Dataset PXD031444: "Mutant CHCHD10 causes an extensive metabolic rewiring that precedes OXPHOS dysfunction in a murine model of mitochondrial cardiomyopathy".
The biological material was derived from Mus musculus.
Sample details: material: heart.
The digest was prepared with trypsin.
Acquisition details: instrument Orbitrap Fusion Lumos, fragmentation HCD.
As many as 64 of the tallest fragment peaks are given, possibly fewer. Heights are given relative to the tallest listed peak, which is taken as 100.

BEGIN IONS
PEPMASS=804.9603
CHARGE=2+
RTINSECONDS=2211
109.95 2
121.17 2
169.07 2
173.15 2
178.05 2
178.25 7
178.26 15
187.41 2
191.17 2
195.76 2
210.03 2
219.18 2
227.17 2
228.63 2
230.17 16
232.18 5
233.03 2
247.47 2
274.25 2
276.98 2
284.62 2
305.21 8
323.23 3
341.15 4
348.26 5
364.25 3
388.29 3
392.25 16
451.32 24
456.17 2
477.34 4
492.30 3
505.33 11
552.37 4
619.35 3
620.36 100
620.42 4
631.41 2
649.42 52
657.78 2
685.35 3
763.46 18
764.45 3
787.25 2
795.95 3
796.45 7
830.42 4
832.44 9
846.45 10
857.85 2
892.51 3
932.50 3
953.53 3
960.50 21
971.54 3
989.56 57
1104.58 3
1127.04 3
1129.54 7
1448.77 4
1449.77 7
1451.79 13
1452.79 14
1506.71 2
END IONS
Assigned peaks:
451.32 y1
763.46 y4
892.51 y5
989.56 y6
1104.58 y7
392.25 b1
505.33 b2
620.36 b3
846.45 b5
971.54 y6-H2O
364.25 a1
477.34 a2
795.95 prec-H2O 2+
796.45 prec-NH3 2+
305.21 tag ion
Match: (tmtpro)-SLDPEQPSK(tmtpro) [0.60]; alternatively (tmtpro)-SLDEPQPSK(tmtpro) [0.15]
The order of two neighbouring residues is in doubt.
Measured neutral mass: 1607.906 Da